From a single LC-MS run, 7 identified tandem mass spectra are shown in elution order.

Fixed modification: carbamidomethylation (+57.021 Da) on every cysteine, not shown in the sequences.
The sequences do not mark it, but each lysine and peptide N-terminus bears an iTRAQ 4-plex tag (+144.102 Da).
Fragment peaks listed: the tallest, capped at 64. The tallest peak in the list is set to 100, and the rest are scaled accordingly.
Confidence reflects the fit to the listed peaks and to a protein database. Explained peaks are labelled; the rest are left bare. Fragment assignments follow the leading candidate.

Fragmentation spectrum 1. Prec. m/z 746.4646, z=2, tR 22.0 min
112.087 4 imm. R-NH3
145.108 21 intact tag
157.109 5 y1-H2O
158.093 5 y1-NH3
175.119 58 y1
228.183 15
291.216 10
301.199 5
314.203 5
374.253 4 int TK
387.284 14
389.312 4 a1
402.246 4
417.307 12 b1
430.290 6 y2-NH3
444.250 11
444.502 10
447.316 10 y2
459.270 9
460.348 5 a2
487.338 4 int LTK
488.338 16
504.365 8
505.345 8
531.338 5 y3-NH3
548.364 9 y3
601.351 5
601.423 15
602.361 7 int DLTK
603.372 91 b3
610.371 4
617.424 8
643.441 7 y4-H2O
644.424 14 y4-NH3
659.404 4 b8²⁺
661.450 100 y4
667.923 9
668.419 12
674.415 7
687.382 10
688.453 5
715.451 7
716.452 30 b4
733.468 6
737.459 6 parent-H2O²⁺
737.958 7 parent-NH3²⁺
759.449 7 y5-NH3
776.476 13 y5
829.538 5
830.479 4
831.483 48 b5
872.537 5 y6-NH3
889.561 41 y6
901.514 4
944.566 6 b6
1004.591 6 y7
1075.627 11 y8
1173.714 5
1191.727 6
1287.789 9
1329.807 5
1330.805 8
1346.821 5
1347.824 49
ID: KADIDLTKR
Posterior probability: 99%
Modified residues: only the fixed ones | Calculated mass: 1490.9146 Da | Backbone bonds with an ion: 8 of 8 | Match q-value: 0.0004

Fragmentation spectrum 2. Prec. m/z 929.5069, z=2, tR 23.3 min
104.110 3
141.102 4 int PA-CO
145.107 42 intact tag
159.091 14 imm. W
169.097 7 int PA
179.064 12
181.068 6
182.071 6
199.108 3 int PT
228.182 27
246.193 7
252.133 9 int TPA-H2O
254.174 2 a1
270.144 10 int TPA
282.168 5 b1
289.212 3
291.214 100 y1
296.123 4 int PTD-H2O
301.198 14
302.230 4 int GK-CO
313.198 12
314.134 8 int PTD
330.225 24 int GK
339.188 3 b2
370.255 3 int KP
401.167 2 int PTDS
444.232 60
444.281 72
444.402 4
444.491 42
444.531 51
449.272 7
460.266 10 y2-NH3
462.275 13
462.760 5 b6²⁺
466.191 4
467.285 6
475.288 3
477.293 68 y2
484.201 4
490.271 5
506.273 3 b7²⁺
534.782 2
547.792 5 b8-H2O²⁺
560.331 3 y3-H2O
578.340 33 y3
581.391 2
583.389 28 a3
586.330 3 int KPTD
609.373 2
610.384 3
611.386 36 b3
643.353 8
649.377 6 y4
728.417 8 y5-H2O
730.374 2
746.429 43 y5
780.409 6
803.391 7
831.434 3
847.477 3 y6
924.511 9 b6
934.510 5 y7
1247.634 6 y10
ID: HGKPTDSTPATWK
Posterior probability: 99%
Modified residues: only the fixed ones | Calculated mass: 1857.0110 Da | Backbone bonds with an ion: 10 of 12 | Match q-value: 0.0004

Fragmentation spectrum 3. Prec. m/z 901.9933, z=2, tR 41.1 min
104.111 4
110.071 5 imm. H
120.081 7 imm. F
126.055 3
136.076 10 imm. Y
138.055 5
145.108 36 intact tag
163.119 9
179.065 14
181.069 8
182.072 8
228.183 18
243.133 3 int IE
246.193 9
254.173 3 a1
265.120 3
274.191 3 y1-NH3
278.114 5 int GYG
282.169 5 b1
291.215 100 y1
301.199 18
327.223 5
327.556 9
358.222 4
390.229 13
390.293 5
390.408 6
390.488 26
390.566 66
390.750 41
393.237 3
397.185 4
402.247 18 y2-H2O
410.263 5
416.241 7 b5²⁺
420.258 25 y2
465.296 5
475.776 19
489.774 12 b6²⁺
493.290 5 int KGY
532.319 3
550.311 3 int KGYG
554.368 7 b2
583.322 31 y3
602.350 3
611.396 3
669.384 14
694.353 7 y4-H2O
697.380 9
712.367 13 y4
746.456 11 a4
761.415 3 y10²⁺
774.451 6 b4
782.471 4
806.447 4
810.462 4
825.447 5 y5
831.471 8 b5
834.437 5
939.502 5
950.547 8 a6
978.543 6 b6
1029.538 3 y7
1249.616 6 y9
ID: HKGYGFIEYEK
Posterior probability: 99%
Modified residues: only the fixed ones | Calculated mass: 1801.9728 Da | Backbone bonds with an ion: 9 of 10 | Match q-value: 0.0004

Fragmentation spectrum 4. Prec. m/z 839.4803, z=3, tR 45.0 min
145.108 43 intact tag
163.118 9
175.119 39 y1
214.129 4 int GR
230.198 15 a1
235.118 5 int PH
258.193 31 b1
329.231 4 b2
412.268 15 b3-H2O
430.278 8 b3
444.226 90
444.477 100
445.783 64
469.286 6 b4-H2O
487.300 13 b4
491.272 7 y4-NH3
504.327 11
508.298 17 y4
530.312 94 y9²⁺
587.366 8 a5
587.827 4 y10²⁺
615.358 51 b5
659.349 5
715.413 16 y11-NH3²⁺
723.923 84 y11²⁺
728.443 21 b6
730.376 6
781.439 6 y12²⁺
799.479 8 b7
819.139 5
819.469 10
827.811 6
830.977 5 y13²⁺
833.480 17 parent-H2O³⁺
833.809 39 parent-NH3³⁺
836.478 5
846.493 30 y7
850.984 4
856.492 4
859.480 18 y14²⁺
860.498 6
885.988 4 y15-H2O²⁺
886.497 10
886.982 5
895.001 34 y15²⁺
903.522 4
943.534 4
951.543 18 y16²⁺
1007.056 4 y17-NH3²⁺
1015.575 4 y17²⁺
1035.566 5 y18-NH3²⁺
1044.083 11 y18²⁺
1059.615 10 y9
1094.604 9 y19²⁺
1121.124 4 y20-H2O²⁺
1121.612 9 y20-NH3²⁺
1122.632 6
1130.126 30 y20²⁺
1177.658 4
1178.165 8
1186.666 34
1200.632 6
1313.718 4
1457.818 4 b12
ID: IATGQIAGVDKDGRPLQPHVR
Posterior probability: 99%
Modified residues: only the fixed ones | Calculated mass: 2515.4227 Da | Backbone bonds with an ion: 15 of 20 | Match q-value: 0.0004

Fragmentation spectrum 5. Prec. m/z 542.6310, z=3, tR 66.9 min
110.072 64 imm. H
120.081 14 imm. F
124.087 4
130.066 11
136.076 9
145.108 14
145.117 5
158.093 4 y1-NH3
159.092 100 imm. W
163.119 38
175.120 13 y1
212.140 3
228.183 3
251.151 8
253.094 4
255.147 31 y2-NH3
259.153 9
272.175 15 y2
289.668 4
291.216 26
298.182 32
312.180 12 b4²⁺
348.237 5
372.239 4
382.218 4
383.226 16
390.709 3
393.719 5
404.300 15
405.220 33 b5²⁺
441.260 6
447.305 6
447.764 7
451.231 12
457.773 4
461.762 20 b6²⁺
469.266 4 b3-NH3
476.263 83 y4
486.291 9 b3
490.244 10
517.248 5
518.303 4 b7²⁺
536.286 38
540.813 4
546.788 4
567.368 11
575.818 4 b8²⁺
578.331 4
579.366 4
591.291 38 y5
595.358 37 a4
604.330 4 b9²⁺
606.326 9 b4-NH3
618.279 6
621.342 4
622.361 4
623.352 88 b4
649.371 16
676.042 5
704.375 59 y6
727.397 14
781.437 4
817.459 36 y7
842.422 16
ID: RGQHWLLDGFPR
Posterior probability: 99%
Modified residues: only the fixed ones | Calculated mass: 1624.8708 Da | Backbone bonds with an ion: 9 of 11 | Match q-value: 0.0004

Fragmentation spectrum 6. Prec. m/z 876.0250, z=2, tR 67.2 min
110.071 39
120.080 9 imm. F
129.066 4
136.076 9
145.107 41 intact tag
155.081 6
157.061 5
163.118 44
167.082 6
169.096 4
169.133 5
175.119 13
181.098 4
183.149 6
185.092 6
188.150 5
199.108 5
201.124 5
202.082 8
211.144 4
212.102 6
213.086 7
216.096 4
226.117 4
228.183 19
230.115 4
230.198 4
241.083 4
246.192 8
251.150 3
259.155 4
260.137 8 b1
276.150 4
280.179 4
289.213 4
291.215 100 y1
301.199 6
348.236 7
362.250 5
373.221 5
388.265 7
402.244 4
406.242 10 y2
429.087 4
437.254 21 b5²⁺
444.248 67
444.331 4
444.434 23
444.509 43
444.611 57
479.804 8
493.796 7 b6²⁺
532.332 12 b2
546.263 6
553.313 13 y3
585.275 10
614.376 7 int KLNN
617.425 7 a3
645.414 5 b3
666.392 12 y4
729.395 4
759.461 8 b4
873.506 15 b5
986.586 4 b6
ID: DKLNNLVLFDK
Posterior probability: 99%
Modified residues: only the fixed ones | Calculated mass: 1750.0354 Da | Backbone bonds with an ion: 10 of 10 | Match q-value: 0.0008

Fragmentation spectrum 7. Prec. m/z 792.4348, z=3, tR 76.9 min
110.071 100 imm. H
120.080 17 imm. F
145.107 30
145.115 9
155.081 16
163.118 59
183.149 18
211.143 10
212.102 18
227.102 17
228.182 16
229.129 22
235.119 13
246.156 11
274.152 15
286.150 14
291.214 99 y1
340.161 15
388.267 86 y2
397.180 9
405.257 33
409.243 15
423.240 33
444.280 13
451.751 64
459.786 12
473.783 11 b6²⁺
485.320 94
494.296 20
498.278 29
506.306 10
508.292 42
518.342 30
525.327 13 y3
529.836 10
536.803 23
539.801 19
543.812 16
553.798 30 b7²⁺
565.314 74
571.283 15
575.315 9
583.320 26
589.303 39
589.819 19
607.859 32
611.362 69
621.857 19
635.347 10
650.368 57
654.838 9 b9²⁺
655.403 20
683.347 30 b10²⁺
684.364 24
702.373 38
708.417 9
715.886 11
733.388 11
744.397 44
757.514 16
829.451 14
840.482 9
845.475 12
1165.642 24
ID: DGKLPFCAMGVSSVIHPK
Posterior probability: 90%
Modified residues: only the fixed ones | Calculated mass: 2374.2867 Da | Backbone bonds with an ion: 7 of 17 | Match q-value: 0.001

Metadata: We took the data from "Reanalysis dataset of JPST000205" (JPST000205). The specimen is from Homo sapiens. Sample conditions: strain: HCT116; material: cells; health: colorectal cancer; itraq mix: metastatic clone (116, 117) vs non-metastatic parent clone (114, 115). Protein digestion was performed with trypsin. Instrument used: LTQ Orbitrap Velos.